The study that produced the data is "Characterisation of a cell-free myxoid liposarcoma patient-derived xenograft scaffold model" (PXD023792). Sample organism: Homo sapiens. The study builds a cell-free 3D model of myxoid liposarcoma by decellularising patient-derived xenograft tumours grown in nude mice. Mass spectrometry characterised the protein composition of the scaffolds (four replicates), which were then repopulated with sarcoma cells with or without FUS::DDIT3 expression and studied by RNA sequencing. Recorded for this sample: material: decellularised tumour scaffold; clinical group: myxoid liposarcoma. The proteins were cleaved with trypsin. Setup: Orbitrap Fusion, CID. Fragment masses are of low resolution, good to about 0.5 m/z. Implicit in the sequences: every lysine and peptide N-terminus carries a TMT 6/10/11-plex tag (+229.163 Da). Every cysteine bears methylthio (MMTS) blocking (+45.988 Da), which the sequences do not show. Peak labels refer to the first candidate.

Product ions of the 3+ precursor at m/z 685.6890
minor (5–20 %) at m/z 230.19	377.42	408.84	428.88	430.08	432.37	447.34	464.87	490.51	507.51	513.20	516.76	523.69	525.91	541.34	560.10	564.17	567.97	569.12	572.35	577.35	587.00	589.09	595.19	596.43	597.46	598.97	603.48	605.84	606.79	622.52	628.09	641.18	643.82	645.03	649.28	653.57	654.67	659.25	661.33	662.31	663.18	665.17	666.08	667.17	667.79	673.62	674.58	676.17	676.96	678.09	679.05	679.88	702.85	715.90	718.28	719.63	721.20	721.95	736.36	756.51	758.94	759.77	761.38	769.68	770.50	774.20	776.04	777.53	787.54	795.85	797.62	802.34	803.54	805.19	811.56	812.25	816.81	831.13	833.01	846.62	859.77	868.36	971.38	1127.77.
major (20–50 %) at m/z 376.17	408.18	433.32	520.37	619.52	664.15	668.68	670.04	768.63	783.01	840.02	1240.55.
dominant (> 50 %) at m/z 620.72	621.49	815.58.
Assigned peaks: 376.17 y(1) +K; 433.32 y(2) +G; 520.37 y(3) +S; 619.52 y(4) +V; 815.58 y(6) +PV; 408.18 y(6) 2+; 464.87 y(7) 2+ +I; 577.35 b(3) +TPC; 507.51 b(7) 2+; 564.17 b(8) 2+ +N; 1240.55 b(9) +I; 620.72 b(9) 2+; 768.63 b(12) 2+ +PVV; 679.88 precursor-H2O 3+
What it could be:
1) TPCTVSCNIPVVSGK (confident, 99%)
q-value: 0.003
Protein match: Fibrinogen beta chain (FGB, P02675)
Location: 225-239
Measured neutral mass: 2054.045 Da
Residues whose order the peaks leave open: T1-C3, T4-C7, P10-V11